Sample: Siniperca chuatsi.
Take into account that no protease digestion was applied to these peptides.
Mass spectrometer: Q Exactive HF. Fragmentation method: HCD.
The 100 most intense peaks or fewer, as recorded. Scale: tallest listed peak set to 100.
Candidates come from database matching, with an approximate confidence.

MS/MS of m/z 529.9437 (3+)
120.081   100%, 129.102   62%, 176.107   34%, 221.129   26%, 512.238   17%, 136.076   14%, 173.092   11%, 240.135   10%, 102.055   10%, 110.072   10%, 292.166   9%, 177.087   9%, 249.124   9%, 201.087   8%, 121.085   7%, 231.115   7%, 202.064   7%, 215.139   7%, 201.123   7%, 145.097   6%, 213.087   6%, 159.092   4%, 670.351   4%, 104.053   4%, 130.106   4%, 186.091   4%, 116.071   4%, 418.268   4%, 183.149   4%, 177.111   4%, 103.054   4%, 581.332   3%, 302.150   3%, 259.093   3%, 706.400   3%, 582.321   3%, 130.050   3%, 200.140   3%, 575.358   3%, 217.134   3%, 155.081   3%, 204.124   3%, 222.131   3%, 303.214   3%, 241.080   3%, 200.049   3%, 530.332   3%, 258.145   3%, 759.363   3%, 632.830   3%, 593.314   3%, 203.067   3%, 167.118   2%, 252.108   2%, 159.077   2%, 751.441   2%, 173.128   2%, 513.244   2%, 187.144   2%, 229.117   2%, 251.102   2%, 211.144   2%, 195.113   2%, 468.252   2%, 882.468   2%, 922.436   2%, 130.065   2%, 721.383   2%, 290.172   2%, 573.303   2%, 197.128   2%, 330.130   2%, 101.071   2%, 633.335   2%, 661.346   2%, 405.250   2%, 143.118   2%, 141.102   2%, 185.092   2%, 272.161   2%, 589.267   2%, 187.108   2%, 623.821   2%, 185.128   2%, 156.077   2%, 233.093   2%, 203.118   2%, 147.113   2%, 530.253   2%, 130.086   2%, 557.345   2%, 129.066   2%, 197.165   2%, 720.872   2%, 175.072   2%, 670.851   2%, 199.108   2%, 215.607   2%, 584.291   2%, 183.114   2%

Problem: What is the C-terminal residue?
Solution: Glycine (G)

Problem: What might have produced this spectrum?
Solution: {"FTAEEKMGIYKLTG": 0.99}

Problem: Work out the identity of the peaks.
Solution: [(102.055, "imm. E"), (104.053, "imm. M"), (120.081, "imm. F"), (121.085, "imm. F M+1"), (136.076, "imm. Y"), (159.077, "y2-18"), (177.087, "y2"), (201.123, "y4-17^2"), (221.129, "a2"), (222.131, "a2 M+1"), (231.115, "b2-18"), (249.124, "b2"), (272.161, "y3-18"), (290.172, "y3"), (292.166, "a3"), (302.150, "b3-18"), (330.130, "internal AEE"), (405.250, "internal IYK"), (418.268, "y4"), (581.332, "y5"), (661.346, "y12-18^2"), (670.351, "y12^2"), (670.851, "y12^2 M+1"), (720.872, "y13^2"), (751.441, "y7"), (882.468, "y8")]